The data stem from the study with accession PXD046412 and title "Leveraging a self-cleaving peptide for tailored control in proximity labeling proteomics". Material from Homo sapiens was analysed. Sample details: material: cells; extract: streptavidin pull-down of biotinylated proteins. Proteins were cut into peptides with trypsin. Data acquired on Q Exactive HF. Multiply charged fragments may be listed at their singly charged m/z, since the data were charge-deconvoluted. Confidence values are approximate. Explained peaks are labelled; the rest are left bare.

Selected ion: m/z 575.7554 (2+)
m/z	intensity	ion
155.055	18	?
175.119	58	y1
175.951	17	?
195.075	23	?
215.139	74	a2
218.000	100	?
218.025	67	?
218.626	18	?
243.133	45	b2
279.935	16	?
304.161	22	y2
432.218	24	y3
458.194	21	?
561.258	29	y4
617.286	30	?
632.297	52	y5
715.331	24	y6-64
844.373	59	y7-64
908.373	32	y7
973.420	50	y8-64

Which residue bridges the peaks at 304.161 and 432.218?
The residue mass of glutamine (Q) is 128.059, which matches the gap of 128.057.

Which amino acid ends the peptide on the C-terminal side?
R (arginine).

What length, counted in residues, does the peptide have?
It contains 9 residues.

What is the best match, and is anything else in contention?
  IEEM[Oxidation]AEQER, probability 99%

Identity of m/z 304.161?
The peak at m/z 304.161 is assigned to y2, which represents the last 2 residues (ER), charge 1+.

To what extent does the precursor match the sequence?
From the calculated m/z, 575.7559, an error of -0.8 ppm follows.

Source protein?
Nuclear pore complex protein Nup133 (NUP133, Q8WUM0), residues 992 to 1000.